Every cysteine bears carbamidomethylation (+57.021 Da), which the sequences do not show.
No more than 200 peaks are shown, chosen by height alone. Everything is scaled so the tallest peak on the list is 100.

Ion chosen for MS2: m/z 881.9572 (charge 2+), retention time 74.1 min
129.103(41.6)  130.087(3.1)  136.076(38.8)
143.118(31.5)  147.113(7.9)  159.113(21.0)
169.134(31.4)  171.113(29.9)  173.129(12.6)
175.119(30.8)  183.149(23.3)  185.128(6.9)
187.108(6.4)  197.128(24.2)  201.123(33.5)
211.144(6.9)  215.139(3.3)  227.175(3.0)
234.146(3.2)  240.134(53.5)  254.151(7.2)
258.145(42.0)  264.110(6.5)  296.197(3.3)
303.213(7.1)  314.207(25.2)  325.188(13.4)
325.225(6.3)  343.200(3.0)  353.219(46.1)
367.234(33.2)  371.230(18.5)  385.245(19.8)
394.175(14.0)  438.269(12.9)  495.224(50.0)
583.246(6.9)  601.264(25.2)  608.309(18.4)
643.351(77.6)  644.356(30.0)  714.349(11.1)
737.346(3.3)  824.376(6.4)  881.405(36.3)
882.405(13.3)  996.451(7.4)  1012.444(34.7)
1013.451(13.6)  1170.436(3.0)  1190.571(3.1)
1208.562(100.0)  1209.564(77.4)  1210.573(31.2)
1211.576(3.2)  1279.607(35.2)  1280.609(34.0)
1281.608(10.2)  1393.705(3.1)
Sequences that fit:
1. AVSLLAPVMGSEITCSK: 99%
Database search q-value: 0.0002; Observed mass: 1761.900 Da
Peak annotations:
| m/z | ion |
|---|---|
| 147.113 | y(1) |
| 234.146 | y(2) |
| 394.175 | y(3) |
| 495.224 | y(4) |
| 608.309 | y(5) |
| 737.346 | y(6) |
| 824.376 | y(7) |
| 1012.444 | y(9) |
| 1208.562 | y(11) |
| 1279.607 | y(12) |
| 171.113 | b(2) |
| 258.145 | b(3) |
| 371.230 | b(4) |
| 129.103 | y(1)-H2O |
| 130.087 | y(1)-NH3 |
| 240.134 | b(3)-H2O |
| 353.219 | b(4)-H2O |
| 143.118 | a(2) |
| 159.113 | internal VS-CO |
| 169.134 | internal PV-CO |
| 173.129 | internal SL-CO |
| 185.128 | internal LA |
| 187.108 | internal VS |
| 197.128 | internal PV |
| 201.123 | internal SL |
| 215.139 | internal IT |
| 227.175 | internal LL |
| 296.197 | internal SLL-H2O |
| 314.207 | internal SLL |
| 385.245 | internal SLLA |
| 601.264 | internal PVMGSE |
| 1013.451 | y(9) 13C |
| 1209.564 | y(11) 13C |
| 1210.573 | y(11) 13C2 |
| 1211.576 | y(11) 13C3 |
| 1280.609 | y(12) 13C |
| 1281.608 | y(12) 13C2 |

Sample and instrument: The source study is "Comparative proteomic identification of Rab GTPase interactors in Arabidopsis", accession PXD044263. In terms of species, the sample is from Arabidopsis thaliana. Sample conditions: strain: Col-0; material: roots; treatment: naphthyl acetic acid; dose: 5 µM; time: 3 days after treatment (17 days growth); medium: 0.3x Murashige and Skoog, 1% sucrose, liquid; extract: anti-GFP co-immunoprecipitation of crosslinked microsomes. The enzyme used for digestion was trypsin. The instrument was Q Exactive.